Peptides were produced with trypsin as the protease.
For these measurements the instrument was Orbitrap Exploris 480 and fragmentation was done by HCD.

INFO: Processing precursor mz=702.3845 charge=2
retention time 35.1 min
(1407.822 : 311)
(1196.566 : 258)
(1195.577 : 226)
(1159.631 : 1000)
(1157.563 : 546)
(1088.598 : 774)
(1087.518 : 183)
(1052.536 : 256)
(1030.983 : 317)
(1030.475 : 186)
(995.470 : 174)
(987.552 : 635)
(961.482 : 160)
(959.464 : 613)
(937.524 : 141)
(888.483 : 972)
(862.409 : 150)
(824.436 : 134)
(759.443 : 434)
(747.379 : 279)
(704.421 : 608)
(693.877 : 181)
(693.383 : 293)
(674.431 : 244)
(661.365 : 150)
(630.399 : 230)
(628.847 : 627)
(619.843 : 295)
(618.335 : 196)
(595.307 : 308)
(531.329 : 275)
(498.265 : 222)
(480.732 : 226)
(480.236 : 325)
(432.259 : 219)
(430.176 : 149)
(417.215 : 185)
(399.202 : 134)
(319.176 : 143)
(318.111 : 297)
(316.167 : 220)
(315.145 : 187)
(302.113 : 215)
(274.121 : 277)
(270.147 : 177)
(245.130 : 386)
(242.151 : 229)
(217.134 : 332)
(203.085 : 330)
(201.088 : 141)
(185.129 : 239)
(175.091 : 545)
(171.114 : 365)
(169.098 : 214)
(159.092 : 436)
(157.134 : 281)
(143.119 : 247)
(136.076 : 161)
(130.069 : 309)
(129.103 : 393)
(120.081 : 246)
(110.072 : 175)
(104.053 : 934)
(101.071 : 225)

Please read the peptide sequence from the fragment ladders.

In neutral form, the 2+ precursor at m/z 702.3845 has a mass of 1402.754 Da.

From the C-terminus, the y series, with water plus one proton (19.018) as its origin:
y? 319.176: +300.158 = a gap, left open
y? 432.259: +113.083 = L/I
y? 531.329: +99.070 = V
y? 630.399: +99.070 = V
y? 759.443: +129.044 = E
y? 888.483: +129.040 = E
y? 987.552: +99.069 = V
y? 1088.598: +101.046 = T
y? 1159.631: +71.033 = A
The gap from the last y ion to the whole peptide (MH+) is 244.13, which corresponds to perhaps F + P, or L/I + M (order unknown)

Beginning at a proton (1.007), read the b ions from the N-terminus:
b2 245.130: +244.123 = perhaps F + P, or L/I + M (order unknown)
b3 316.167: +71.037 = A
b4 417.215: +101.048 = T

Combined: {244.123}ATVEEVVL{300.158}. These steps give only the mass of each gap. Read L as L or I.

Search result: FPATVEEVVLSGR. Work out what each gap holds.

244.123 = FP (calculated 244.121)
300.158 = SGR (calculated 300.155)
Its calculated mass is 1402.746 Da, and the precursor gives 1402.754.

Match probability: 0.99
Identified fragments:
immonium F: 120.08
a2: 217.13
b2: 245.13
internal PAT: 270.15
b3: 316.17
y3: 319.18
b4-H2O: 399.20
b4: 417.22
y4: 432.26
y5: 531.33
y12-H2O++: 619.84
y12++: 628.85
y6: 630.40
p-H2O++: 693.38
p-NH3++: 693.88
y7: 759.44
y8: 888.48
y9: 987.55
y10: 1088.60
y11: 1159.63